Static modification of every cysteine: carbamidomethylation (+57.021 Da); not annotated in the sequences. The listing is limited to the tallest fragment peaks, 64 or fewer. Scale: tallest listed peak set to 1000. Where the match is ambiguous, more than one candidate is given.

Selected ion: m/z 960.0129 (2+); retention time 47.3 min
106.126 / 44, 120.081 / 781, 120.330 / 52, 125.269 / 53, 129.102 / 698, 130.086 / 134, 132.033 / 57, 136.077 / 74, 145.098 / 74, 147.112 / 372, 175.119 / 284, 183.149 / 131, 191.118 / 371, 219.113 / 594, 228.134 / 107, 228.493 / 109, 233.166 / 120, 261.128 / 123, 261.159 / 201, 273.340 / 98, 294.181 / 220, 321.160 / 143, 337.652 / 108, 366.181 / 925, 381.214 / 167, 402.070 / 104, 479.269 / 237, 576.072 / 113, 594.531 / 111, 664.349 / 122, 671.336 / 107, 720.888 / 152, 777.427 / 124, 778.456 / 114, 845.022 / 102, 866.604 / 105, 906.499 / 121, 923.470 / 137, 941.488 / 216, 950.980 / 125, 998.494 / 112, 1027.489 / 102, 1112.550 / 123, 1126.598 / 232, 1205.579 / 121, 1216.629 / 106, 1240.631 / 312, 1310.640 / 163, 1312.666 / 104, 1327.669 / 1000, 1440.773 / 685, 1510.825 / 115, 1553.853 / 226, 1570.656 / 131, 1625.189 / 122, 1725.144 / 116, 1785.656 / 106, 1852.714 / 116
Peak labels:
imm F	120.081
y1-18	129.102
y1-17	130.086
imm Y	136.077
y1	147.112
a2	191.118
b2	219.113
internal FL-28	233.166
internal FL	261.159
y2	294.181
b3	366.181
y3	381.214
b4	479.269
y11^2+	664.349
y12^2+	720.888
y13^2+	777.427
y6	778.456
y7	906.499
y9	1126.598
y10	1240.631
y11-17	1310.640
y11	1327.669
y12	1440.773
y13	1553.853
Assignment: AFFLLSNGYQRQLSFK
ID confidence: near certain, 99%
Mods: none
Mass error: +0.6 ppm
Share of listed intensity explained: 68%
Order taken from the database: A1-F2, G8-Y9, R11-L13

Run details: Sample details: run type: standard. Fragmentation | HCD. The peptides are synthetic standards.